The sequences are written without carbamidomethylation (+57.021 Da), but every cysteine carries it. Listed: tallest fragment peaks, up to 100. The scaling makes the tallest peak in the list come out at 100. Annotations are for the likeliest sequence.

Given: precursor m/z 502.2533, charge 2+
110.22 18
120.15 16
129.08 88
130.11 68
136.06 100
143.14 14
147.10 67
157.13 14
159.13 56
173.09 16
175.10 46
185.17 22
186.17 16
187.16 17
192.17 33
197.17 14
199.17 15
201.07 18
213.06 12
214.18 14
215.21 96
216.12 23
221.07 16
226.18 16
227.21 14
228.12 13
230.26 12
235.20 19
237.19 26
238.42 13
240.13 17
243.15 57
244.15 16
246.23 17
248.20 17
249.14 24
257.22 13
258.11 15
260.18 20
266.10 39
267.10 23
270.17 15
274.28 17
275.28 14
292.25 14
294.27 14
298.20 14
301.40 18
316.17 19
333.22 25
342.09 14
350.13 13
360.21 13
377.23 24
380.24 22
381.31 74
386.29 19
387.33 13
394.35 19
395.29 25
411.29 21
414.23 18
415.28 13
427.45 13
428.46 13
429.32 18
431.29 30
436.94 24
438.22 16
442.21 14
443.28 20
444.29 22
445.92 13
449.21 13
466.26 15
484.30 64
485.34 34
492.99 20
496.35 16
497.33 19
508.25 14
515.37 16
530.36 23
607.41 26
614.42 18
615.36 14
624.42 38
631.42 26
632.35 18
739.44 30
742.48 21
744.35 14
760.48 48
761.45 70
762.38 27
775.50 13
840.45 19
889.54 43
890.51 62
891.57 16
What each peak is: 147.10 (y_1 +K) | 333.22 (y_2 +W) | 496.35 (y_3 +Y) | 624.42 (y_4 +Q) | 761.45 (y_5 +H) | 381.31 (y_5 2+) | 890.51 (y_6 +E) | 243.15 (b_2 +IE) | 380.24 (b_3 +H) | 508.25 (b_4 +Q) | 129.08 (y_1-H2O) | 840.45 (b_6-NH3) | 215.21 (a_2) | 110.22 (Imm-H) | 136.06 (Imm-Y) | 159.13 (Imm-W) | 762.38 (y_5 isotope) | 891.57 (y_6 isotope)
Putative peptide: IEHQYWK (very strong, 99%)
Calculated mass: 1002.4923 Da
Share of listed intensity explained: 34%
Bond coverage: 6 of 6
Protein: Cytochrome bo(3) ubiquinol oxidase subunit 1 (cyoB, P57543)

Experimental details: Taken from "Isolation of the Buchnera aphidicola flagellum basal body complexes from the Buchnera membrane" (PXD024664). Taxonomy: Buchnera aphidicola str. APS (Acyrthosiphon pisum). Buchnera cells isolated from pea aphids, lysed (lysozyme, EDTA, Triton, DNase), pH 10, 5000g spins, 30,000g pellet in TET buffer; SDS-PAGE bands excised; C18 nanoLC-MS/MS on Orbitrap Fusion, HCD; SEQUEST/Proteome Discoverer. Cleavage enzyme: trypsin. Acquired on Orbitrap Fusion. Fragments were measured at unit resolution, so match them within 0.5 m/z.